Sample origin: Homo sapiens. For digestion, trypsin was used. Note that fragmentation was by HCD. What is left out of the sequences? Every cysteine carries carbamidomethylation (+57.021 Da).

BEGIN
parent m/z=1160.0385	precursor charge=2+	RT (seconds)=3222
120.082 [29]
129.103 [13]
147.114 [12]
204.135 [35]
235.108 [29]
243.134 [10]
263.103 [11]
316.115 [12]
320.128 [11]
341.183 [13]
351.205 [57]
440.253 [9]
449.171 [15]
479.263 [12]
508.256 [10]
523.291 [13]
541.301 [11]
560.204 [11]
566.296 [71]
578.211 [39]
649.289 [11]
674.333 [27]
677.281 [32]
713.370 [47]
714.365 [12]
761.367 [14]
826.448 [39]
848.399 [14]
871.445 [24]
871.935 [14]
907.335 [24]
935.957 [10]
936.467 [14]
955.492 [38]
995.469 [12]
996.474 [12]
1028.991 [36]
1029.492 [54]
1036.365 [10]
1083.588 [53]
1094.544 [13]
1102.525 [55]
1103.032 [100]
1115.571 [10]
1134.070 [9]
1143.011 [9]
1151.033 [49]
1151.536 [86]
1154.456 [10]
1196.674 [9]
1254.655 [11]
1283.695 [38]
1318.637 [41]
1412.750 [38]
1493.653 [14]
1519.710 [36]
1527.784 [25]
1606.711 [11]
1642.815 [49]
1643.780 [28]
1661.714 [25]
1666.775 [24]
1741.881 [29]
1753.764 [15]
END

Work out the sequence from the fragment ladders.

With m/z 1160.0385 and charge 2+, the precursor has a neutral mass of 2318.062 Da.

Reading from the C-terminal end, the y series starts at water plus a proton (19.018):
y1 147.114: +128.096 = K
y2 204.135: +57.021 = G
y3 351.205: +147.070 = F
y4 479.263: +128.058 = Q
y5 566.296: +87.033 = S
y6 713.370: +147.074 = F
y7 826.448: +113.078 = L/I
y8 955.492: +129.044 = E
y9 1083.588: +128.096 = K
y10 1196.674: +113.086 = L/I
y11 1283.695: +87.021 = S
y12 1412.750: +129.055 = E
y13 1527.784: +115.034 = D
y14 1642.815: +115.031 = D
y15 1741.881: +99.066 = V
Last y ion to MH+: 577.19 = a gap that this step does not resolve

b-ion ladder, read starting at the N-terminus, from a single proton (1.007):
b2 263.103: +262.096 = maybe D + F, or M + M; order not shown
b3 320.128: +57.025 = G
b4 449.171: +129.043 = E
b5 578.211: +129.040 = E
b6 677.281: +99.070 = V
b8 907.335: +230.054 = tentatively D + D
b9 1036.365: +129.030 = E
b ion 1606.711: +570.346 = a gap that this step does not resolve
b ion 1753.764: +147.053 = F

What the steps support is {262.096}GEEVDDESLKELFSQFGK; they leave the rest open. L stands for leucine or isoleucine, which have the same mass.

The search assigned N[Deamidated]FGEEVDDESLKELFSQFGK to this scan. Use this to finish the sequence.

262.096 = N[Deamidated]F (calculated 262.095)
Peptide mass: 2318.059 Da (calculated).

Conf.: 99%
Peak labels: 120.082: F immonium | 129.103: y1-H2O | 147.114: y1 | 204.135: y2 | 235.108: a2 | 243.134: int EL | 263.103: b2 | 316.115: int GEE | 320.128: b3 | 351.205: y3 | 449.171: b4 | 479.263: y4 | 560.204: b5-H2O | 566.296: y5 | 578.211: b5 | 649.289: a6 | 677.281: b6 | 713.370: y6 | 826.448: y7 | 871.445: y15++ | 907.335: b8 | 935.957: y16++ | 955.492: y8 | 1028.991: y18++ | 1029.492: y18++ iso1 | 1036.365: b9 | 1083.588: y9 | 1102.525: y19++ | 1103.032: y19++ iso1 | 1151.033: parent-H2O++ | 1151.536: parent-NH3++ | 1196.674: y10 | 1283.695: y11 | 1412.750: y12 | 1493.653: b13 | 1527.784: y13 | 1606.711: b14 | 1642.815: y14 | 1741.881: y15 | 1753.764: b15